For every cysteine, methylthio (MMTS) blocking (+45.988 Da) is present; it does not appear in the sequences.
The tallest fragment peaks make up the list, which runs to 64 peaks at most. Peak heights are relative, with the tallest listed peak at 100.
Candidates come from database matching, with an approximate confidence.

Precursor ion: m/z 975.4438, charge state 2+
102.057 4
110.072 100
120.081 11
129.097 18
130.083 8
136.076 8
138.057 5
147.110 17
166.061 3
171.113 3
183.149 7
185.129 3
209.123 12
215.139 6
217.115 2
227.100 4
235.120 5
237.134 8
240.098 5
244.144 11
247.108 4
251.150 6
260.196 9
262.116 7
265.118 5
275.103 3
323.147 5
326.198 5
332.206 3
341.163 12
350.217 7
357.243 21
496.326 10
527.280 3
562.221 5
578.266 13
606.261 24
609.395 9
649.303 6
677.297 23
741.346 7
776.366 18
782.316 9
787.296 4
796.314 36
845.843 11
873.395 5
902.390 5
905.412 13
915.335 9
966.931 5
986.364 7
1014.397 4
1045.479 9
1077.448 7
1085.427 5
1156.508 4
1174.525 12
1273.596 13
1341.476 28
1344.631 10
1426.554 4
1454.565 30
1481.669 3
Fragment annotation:
m/z 110.072: immonium H
m/z 796.314: b14^2+
m/z 1454.565: b13
m/z 1341.476: b12
m/z 606.261: b5
m/z 677.297: b6
m/z 776.366: b7
m/z 147.110: y1
m/z 578.266: a5
m/z 905.412: b8
m/z 1273.596: y11
m/z 1174.525: y10
m/z 845.843: b15^2+
m/z 1344.631: y12
m/z 496.326: y4
m/z 1045.479: y9
m/z 260.196: y2
m/z 237.134: int(HV)
m/z 741.346: y13^2+
m/z 350.217: int(IHV)
m/z 1077.448: b10
m/z 251.150: int(IH)
m/z 649.303: a6
m/z 240.098: b2
m/z 966.931: prec-17^2+
m/z 902.390: b16^2+
m/z 1156.508: y10-18
m/z 787.296: b14-18^2+
m/z 1481.669: y13
m/z 171.113: int(AV)
Interpretation: (pyro)-QQTQHAVEGDCDIHVLK, confident, 99%
Mods: cyclisation to pyroglutamate on the N-terminus | Intensity explained: 66% | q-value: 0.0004 | Protein match: Alpha-2-HS-glycoprotein (AHSG, P12763) | Organism: Bos taurus | Residues whose order the peaks leave open: Q1-Q2, T3-Q4, G9-D10, C11-D12

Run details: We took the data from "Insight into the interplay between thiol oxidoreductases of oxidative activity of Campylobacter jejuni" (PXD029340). The biological source of the sample is Campylobacter jejuni subsp. jejuni 81116. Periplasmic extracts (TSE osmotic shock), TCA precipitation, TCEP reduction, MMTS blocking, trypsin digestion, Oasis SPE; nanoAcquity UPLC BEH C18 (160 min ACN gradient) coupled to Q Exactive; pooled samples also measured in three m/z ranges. Sample conditions: strain: 81116; genome: CP000814; material: cells; extract: periplasmic proteins (osmotic shock, TCA precipitation); medium: BHI with 5% fetal bovine serum; time: 16-18 h; setting: microaerobic, 37 °C. Proteolysis was carried out with trypsin. The instrument used was Q Exactive.